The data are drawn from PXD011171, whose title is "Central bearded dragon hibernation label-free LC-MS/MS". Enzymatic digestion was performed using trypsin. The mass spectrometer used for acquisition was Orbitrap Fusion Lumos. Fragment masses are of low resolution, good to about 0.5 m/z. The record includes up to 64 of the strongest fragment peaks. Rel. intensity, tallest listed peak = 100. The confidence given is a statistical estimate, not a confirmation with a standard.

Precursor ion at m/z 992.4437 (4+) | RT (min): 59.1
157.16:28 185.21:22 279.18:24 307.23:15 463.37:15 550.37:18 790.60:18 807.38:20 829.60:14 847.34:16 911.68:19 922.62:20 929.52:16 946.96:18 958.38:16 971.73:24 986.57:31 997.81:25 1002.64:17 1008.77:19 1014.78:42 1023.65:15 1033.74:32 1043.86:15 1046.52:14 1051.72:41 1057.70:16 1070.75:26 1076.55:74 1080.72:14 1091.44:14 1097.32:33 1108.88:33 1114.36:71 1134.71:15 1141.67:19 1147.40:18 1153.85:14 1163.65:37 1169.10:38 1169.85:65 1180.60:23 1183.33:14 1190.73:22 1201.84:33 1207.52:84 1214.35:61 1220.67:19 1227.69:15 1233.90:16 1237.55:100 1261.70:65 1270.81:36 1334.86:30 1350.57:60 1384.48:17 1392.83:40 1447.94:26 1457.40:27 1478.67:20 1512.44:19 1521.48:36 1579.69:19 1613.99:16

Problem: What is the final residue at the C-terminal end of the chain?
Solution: K (lysine).

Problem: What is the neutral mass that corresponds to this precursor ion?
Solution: By the relation M = (m/z − 1.00728) × 4, M is 3965.746 Da.

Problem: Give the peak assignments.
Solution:
307.23	y2 +C(cam)K
550.37	y4 +GW
807.38	y6 +EQ
922.62	y7 +D
1051.72	y8 +E
1180.60	y9 +E
1237.55	y10 +G
1350.57	y11 +L
1478.67	y12 +K
1579.69	y13 +T
790.60	y13++
911.68	y15++ +EL
997.81	y17++ +GD
1097.32	y19++ +KA
1214.35	y21++ +SF
1270.81	y22++ +L
1392.83	y24++ +DE
971.73	y25+++ +Q
1521.48	y26++ +E
1014.78	y26+++
1613.99	y28++ +GQ
1076.55	y28+++
1169.10	y30+++ +YD
1207.52	y31+++ +D
185.21	b2 +AL
463.37	b4 +YD
1183.33	b10
1447.94	y25-H2O++
1512.44	y26-H2O++
157.16	a2
1261.70	y32+++ or y22-H2O++

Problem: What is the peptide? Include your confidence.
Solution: ALYDYDGQEQDELSFKAGDELTKLGEEDEQGWC(cam)K, 99%

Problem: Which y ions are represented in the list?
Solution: y2, y4, y6, y7, y8, y9, y10, y11, y12, y13, y15, y17, y19, y21, y22, y24, y25, y26, y28, y30 and y31.

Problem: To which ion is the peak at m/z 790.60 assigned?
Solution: You are looking at y13++ at m/z 790.60, which corresponds to the last 13 residues (TKLGEEDEQGWCK), charge 2+.